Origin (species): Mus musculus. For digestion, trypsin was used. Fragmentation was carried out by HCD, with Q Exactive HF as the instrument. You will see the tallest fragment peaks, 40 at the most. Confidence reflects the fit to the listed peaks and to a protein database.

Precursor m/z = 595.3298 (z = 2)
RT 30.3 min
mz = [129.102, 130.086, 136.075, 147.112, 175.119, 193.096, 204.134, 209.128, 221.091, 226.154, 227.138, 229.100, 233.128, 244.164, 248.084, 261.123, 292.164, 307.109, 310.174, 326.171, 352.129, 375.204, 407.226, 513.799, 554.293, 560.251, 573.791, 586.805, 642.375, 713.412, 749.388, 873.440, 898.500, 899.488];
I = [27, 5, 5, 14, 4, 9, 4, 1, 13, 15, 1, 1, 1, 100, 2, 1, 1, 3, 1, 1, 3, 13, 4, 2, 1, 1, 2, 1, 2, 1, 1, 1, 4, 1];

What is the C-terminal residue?
That is lysine (K).

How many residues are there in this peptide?
Residues: 11.

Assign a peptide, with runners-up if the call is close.
YKGQAPDLIGK, probability 99%

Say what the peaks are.
y1-H2O = 129.102; y1-NH3 = 130.086; imm Y = 136.075; y1 = 147.112; y2 = 204.134; b2 = 292.164; y10²⁺ = 513.799; y6 = 642.375; y7 = 713.412; b8 = 873.440; y9 = 898.500

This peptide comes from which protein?
HECT-type E3 ubiquitin transferase (Herc1, E9PZP8), residues 3056 to 3066.

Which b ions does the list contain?
b2 and b8.

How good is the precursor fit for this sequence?
Referenced to the computed m/z of 595.3324, the error is -4.4 ppm.

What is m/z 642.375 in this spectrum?
The peak at m/z 642.375 is y6: the last 6 residues (PDLIGK), charge 1+.